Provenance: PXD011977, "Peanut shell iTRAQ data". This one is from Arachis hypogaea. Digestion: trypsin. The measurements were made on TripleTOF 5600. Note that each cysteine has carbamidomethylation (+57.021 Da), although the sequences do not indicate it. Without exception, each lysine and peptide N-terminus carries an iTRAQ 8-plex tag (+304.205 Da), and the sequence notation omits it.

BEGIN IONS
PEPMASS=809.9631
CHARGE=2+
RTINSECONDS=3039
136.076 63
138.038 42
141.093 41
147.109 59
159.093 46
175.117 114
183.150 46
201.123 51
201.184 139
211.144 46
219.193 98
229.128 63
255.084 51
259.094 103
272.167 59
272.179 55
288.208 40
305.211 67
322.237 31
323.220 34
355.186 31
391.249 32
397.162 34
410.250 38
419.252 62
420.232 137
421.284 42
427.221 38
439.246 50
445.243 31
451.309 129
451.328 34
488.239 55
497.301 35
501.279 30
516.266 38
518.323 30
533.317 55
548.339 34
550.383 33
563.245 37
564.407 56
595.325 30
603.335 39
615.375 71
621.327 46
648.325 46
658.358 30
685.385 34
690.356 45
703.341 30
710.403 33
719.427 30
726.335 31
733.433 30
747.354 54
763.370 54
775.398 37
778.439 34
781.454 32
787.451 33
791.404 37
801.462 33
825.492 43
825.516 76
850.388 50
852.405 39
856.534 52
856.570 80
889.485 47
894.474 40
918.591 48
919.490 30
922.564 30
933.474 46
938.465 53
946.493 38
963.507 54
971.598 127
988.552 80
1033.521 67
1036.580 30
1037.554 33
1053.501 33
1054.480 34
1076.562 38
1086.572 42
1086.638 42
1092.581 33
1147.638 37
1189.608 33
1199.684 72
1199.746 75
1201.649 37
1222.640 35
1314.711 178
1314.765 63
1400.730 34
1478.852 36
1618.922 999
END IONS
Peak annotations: 175.117 (y1 +R); 288.208 (y2 +I); 856.570 (y8); 971.598 (y9 +D); 1199.684 (y11 +ID); 420.232 (b1 +D); 533.317 (b2 +I); 763.370 (b4 +DD); 850.388 (b5 +S); 963.507 (b6 +L); 1076.562 (b7 +I); 801.462 (precursor-17^2); 1618.922 (precursor); 305.211 (whole tag)
Candidate peptides:
* DIDDSLIAAIIR (0.90)
Modifications: only the fixed ones
Chemical formula: C64[13C]7H123N18[15N]O23
Precursor mass error: -7.9 ppm
Share of listed intensity explained: 32%
Neutral mass: 1617.912 Da
Residues the ladder does not order: A8-I10